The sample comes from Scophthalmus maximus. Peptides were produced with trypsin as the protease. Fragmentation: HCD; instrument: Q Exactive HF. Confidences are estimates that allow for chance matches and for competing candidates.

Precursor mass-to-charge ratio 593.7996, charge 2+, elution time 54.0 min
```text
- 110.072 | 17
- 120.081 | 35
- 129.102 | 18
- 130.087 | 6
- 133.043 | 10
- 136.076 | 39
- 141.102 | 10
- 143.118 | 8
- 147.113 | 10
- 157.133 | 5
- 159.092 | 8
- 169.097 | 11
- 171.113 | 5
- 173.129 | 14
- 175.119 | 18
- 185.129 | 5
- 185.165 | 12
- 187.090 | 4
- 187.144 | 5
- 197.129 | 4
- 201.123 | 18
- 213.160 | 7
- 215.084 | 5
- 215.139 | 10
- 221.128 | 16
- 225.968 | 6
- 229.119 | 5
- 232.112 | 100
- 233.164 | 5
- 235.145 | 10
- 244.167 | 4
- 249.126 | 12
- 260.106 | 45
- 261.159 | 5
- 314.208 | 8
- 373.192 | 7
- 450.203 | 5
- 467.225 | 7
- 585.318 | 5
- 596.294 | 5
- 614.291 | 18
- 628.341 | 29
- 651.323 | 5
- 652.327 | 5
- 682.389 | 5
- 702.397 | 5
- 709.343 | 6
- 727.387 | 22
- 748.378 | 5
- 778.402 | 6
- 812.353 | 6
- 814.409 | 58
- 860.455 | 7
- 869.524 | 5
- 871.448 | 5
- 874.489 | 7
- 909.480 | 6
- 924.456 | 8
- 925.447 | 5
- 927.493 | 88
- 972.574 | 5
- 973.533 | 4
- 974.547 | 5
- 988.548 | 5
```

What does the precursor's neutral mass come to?
Subtract 1.00728 from the m/z and multiply the result by 2: 1185.585 Da.

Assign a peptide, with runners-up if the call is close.
C(cam)VLSIFYER - 99%

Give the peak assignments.
a2: 232.11
y7: 927.49
y6: 814.41
b2: 260.11
imm. Y: 136.08
imm. F: 120.08
y1: 175.12
y4: 614.29
internal LS: 201.12
internal LS-CO: 173.13
internal VL-CO: 185.17
a1: 133.04
internal LSI: 314.21
b3: 373.19
y3: 467.23
internal VL: 213.16
y7-H2O: 909.48
y3-NH3: 450.20
internal IF: 261.16
internal IF-CO: 233.16

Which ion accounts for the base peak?
The peak at m/z 232.112 is assigned to a2, which represents the first 2 residues (CV), charge 1+, minus CO.